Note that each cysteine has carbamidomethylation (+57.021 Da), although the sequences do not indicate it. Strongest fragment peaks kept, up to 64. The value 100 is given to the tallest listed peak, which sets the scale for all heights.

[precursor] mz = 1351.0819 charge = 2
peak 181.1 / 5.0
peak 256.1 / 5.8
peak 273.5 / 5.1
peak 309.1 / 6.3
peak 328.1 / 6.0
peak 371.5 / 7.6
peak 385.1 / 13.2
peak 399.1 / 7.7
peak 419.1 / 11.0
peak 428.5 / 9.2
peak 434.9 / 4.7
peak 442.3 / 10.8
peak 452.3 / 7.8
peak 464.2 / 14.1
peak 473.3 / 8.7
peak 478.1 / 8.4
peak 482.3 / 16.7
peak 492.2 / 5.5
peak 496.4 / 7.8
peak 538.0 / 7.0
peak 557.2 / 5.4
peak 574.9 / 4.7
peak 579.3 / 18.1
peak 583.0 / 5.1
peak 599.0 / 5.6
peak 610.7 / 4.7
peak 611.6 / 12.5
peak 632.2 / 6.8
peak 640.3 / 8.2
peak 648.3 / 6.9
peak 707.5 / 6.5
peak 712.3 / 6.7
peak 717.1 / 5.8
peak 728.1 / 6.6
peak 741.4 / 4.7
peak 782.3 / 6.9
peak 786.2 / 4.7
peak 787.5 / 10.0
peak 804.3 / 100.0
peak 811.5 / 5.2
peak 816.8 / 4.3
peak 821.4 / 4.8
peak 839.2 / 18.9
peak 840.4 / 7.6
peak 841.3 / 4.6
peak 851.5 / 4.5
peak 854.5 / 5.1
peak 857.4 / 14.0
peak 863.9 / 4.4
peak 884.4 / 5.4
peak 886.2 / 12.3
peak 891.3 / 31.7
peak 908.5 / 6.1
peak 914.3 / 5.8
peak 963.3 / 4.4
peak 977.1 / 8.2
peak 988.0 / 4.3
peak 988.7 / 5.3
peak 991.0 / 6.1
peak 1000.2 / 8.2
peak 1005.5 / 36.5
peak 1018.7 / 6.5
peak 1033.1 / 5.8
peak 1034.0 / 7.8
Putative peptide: VEEDGPTEGPTDILDQNSPQCEDR
Match probability: 90%
Cleavages seen: 8 of 23 | Protein match: Leucine-rich repeat flightless-interacting protein 1 (Lrrfip1, Q3UZ39) | Protein positions: 632-655 | Protein's organism: Mus musculus | Neutral mass: 2700.149 Da | Order not fixed by the main ion series: V1-D4, G5-E8, P10-Q16, P19-Q20, E22-R24
What each peak is:
- y3, 419.1
- b4, 473.3
- y4, 579.3
- y6, 804.3
- b8-H2O, 839.2
- b8, 857.4
- y7, 891.3
- b9, 914.3
- y8, 1005.5

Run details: Sample source (organism): Mus musculus. Sample conditions: material: oncogene-expressing (E1A, HRas G12V) mouse embryonic fibroblasts; genotype: control shRNA (Renilla); medium: DMEM with 10% FBS. Cleaved with trypsin. Setup: Orbitrap Eclipse, HCD. Fragment m/z values are accurate only to about 0.5.